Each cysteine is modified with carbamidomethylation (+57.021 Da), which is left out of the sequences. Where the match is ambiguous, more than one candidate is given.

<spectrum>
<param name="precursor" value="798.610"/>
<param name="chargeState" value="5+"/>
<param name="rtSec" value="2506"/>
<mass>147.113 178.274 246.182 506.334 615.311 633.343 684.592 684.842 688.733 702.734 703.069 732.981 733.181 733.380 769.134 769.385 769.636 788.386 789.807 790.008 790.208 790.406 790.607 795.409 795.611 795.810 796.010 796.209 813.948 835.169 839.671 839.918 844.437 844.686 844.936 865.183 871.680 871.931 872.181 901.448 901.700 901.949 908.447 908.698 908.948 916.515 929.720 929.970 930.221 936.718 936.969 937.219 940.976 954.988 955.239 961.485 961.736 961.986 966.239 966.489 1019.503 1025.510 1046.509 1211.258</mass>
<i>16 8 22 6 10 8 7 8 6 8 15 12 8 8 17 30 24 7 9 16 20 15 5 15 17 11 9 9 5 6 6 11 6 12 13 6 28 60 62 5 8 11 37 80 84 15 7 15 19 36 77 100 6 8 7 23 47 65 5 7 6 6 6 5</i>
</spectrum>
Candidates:
- TLDREERAQYTLMAQAVDRDTNRPLEPPSEFIVK 60%
- other 40%
Assignments: 147.113 [y1]; 246.182 [y2]; 506.334 [y4]; 615.311 [b5]; 633.343 [y16^3]; 788.386 [b20^3]; 813.948 [y14^2]; 839.918 [b14^2]; 916.515 [y8]; 1046.509 [b18^2]

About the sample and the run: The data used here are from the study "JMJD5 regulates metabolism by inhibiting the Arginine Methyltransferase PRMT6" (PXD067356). The study covers Homo sapiens and Mus musculus. PAC digest on HILIC beads (KingFisher) with trypsin; nanoLC on 25 cm Aurora C18 column, 70 min gradient; Orbitrap Fusion Lumos, DIA mode (45 windows). Experimental condition: genotype: JMJD5 wild type. Enzyme used for proteolysis: trypsin. MS2 spectra: HCD, acquired on Orbitrap Fusion Lumos.